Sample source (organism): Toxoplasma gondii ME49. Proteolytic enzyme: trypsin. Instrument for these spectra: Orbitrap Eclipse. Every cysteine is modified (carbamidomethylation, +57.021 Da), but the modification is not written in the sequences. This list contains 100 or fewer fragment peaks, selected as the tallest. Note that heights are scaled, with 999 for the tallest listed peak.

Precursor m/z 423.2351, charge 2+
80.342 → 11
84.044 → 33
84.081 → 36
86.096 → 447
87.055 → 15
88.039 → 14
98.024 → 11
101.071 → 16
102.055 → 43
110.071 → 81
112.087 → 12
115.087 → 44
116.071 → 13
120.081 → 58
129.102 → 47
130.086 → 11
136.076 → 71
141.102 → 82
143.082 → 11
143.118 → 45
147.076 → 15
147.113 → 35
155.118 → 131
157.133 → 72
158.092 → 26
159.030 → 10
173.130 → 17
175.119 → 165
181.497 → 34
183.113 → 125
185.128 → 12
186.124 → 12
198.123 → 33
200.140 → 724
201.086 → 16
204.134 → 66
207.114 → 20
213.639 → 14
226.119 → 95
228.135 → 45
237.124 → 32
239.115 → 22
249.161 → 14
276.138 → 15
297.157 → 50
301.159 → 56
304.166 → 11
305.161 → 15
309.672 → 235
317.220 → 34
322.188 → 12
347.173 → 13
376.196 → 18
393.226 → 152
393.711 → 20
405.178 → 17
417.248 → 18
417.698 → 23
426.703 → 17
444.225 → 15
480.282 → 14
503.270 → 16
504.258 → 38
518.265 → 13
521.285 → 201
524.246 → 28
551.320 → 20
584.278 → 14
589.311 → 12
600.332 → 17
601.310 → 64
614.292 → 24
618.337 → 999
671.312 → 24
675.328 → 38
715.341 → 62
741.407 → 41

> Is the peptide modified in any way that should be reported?
The answer is no.

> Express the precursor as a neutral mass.
It comes to 844.456 Da, via (m/z − 1.00728) × 2.

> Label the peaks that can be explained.
175.119  y1
322.188  y2
393.226  y3
521.285  y4
618.337  y5
309.672  y5^2
228.135  b2
158.092  y1-NH3
305.161  y2-NH3
376.196  y3-NH3
504.258  y4-NH3
601.310  y5-NH3
301.159  y5-NH3^2
87.055  a1
200.140  a2
198.123  internal PQ-CO
226.119  internal PQ
297.157  internal PQA
347.173  internal QAF
444.225  internal PQAF
84.044  imm(Q-NH3)
86.096  imm(L/I)
101.071  imm(Q)
112.087  imm(R-NH3)
120.081  imm(F)

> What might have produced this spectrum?
1) NIPQAFR - 0.99
Probably mixed in: M(ox)KEIAEAYLGK, 3+, precursor 423.56. Ions: y1 147.113, y2 204.134, b2 276.138, y3 317.220, b3 405.178, y4 480.282, b4 518.265, y5 551.320